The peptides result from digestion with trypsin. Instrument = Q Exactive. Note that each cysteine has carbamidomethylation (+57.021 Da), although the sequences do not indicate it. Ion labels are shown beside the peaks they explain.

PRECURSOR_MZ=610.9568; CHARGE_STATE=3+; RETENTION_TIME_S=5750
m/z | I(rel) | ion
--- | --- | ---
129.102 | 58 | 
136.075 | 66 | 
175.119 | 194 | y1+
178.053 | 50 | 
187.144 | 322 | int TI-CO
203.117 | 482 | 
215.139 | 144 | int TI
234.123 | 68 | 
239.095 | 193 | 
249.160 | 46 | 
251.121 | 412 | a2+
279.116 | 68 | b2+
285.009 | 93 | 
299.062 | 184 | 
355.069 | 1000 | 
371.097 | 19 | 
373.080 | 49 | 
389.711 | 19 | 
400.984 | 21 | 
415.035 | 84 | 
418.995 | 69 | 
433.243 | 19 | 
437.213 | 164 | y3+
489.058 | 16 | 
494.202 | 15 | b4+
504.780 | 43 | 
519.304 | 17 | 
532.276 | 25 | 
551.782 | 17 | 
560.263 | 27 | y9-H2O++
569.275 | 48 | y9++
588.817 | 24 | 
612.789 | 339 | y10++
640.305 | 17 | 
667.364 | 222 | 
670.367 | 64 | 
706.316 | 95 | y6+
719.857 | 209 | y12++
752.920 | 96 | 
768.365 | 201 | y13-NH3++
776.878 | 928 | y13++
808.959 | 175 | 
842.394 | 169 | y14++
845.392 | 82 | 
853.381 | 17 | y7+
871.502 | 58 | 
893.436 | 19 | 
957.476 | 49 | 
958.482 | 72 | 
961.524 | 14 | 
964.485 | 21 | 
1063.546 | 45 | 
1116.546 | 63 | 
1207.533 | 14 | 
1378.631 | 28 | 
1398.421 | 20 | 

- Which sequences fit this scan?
  1. FMNTISQRFPGDFDR - 99%

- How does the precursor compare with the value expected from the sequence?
  -1.8 ppm, based on a calculated m/z of 610.9579.

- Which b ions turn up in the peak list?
  b2 and b4.

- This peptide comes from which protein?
  Alpha-1,4 glucan phosphorylase (pygl-1, Q9N5U1), residues 445 to 459.

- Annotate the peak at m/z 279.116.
  The peak at m/z 279.116 belongs to b2+, i.e. the first 2 residues (FM), charge 1+.